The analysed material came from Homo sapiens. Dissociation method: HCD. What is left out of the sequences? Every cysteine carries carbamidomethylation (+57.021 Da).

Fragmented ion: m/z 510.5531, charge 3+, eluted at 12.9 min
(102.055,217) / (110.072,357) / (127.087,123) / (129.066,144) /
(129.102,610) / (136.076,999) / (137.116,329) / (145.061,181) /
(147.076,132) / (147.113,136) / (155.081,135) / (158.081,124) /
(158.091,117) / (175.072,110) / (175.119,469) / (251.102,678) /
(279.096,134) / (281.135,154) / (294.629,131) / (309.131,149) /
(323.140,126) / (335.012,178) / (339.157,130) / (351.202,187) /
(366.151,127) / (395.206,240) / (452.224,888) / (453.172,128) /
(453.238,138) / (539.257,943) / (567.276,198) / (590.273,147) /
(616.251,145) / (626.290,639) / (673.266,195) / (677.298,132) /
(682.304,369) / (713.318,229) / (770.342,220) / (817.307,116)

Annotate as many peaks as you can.
110.072 = H immonium | 136.076 = Y immonium | 145.061 = int. GS | 147.076 = int. SS-CO | 158.091 = y1-NH3 | 175.072 = int. SS | 175.119 = y1 | 251.102 = int. SY | 281.135 = a4 | 309.131 = b4 | 366.151 = b5 | 395.206 = y3 | 452.224 = y4 | 539.257 = y5 | 616.251 = b7 | 626.290 = y6 | 673.266 = b8 | 713.318 = y7 | 770.342 = y8

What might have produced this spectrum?
GGGHGSYGSGSSSGGYR (confidence 99%)

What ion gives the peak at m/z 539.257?
That peak, m/z 539.257, is y5: the last 5 residues (SGGYR), charge 1+.

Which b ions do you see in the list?
b4, b5, b7 and b8.

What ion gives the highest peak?
The peak at m/z 136.076 comes from Y immonium, that is, the immonium ion of tyrosine.